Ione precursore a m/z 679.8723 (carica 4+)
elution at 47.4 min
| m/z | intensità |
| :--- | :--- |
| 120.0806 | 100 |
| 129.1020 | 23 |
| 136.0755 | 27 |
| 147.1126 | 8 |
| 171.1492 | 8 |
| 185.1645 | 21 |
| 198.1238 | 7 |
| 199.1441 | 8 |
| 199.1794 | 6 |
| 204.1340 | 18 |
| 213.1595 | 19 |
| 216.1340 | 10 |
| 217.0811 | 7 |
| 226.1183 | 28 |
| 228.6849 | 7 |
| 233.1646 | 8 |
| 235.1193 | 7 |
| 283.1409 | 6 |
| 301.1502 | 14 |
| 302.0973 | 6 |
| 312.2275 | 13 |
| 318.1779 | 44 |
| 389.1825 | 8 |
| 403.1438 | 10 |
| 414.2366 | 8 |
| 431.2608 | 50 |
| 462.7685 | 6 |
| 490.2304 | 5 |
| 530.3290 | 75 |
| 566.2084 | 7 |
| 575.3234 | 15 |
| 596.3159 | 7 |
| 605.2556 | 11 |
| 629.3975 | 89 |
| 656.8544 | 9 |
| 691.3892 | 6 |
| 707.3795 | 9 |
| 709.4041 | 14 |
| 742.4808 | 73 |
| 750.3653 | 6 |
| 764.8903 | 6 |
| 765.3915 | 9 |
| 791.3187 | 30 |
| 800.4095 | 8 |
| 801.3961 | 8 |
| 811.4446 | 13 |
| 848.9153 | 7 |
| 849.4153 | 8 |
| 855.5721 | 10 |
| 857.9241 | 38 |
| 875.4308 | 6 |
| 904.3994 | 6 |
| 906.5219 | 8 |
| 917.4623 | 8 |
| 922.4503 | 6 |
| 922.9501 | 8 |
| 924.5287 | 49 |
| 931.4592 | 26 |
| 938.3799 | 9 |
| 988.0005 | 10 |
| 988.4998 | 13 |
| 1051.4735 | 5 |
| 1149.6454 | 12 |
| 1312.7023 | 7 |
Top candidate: SKPHTLFLPQYTDADFILVVLNGK, probability 99%
Mods: none
Calculated mass: 2715.4636 Da
Share of listed intensity explained: 89%
Backbone bonds with an ion: 17 of 23
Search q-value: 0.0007
Fragment matches: 147.1126: y(1); 204.1340: y(2); 318.1779: y(3); 431.2608: y(4); 530.3290: y(5); 629.3975: y(6); 742.4808: y(7); 855.5721: y(8); 216.1340: b(2); 811.4446: b(7); 924.5287: b(8); 462.7685: b(8)(2+); 1149.6454: b(10); 575.3234: b(10)(2+); 1312.7023: b(11); 656.8544: b(11)(2+); 707.3795: b(12)(2+); 764.8903: b(13)(2+); 800.4095: b(14)(2+); 857.9241: b(15)(2+); 931.4592: b(16)(2+); 988.0005: b(17)(2+); 129.1020: y(1)-18; 301.1502: y(3)-17; 414.2366: y(4)-17; 198.1238: b(2)-18; 906.5219: b(8)-18; 848.9153: b(15)-18(2+); 849.4153: b(15)-17(2+); 922.4503: b(16)-18(2+); 922.9501: b(16)-17(2+); 171.1492: VV-28 internal; 185.1645: LV-28 internal; 199.1441: VV internal; 213.1595: LV internal; 217.0811: TD internal; 226.1183: PQ internal; 235.1193: PH internal; 302.0973: DAD internal; 312.2275: LVV internal; 389.1825: PQY internal; 403.1438: TDAD internal; 490.2304: PQYT internal; 596.3159: PHTLF internal; 605.2556: PQYTD internal; 709.4041: PHTLFL internal; 120.0806: imm. F; 136.0755: imm. Y; 765.3915: b(13)(2+) M+1; 988.4998: b(17)(2+) M+1

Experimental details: Digestion: trypsin. Run on Q Exactive HF, fragmented with HCD.